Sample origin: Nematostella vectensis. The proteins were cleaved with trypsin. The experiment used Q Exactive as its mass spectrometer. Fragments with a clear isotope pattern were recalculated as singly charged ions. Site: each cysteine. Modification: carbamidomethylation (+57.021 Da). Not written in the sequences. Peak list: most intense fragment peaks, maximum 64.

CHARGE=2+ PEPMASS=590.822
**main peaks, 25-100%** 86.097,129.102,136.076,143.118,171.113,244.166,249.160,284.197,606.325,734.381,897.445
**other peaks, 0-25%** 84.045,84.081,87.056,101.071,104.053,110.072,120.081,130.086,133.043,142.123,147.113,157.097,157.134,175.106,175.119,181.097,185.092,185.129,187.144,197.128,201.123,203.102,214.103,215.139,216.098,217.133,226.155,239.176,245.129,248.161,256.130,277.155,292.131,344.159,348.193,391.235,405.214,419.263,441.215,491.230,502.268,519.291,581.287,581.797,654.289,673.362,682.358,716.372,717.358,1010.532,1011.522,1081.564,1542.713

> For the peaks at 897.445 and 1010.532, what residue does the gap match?
The step is 113.087; leucine or isoleucine (L/I) has residue mass 113.084 and matches it.

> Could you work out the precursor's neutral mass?
Using (m/z − 1.00728) × 2, the mass is 1179.629 Da.

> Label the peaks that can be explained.
- 86.097: Imm-L/I
- 171.113: b2
- 897.445: y7
- 734.381: y6
- 143.118: a2
- 136.076: Imm-Y
- 606.325: y5
- 244.166: y2
- 249.160: int(LY-28)
- 284.197: b3
- 129.102: y1-18
- 1010.532: y8
- 717.358: y6-17
- 391.235: y3
- 101.071: Imm-Q
- 147.113: y1
- 277.155: int(LY)
- 1081.564: y9
- 130.086: y1-17
- 84.081: Imm-K-17
- 120.081: Imm-F
- 84.045: Imm-Q-17
- 292.131: int(YQ)
- 157.134: int(AL-28)
- 716.372: y6-18
- 216.098: int(QS)
- 226.155: y2-18
- 185.129: int(AL)
- 519.291: y4
- 405.214: int(LYQ)
- 217.133: int(FP-28)
- 344.159: int(QSQ)
- 348.193: int(ALY)
- 502.268: y4-17
- 245.129: int(FP)

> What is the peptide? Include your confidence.
VALYQSQFPK
Estimated probability: 0.99
Alternative assignments: none

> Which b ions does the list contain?
b2 and b3.

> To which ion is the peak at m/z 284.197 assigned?
The ion at m/z 284.197 is b3, corresponding to the first 3 residues (VAL), charge 1+.

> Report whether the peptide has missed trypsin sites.
None present.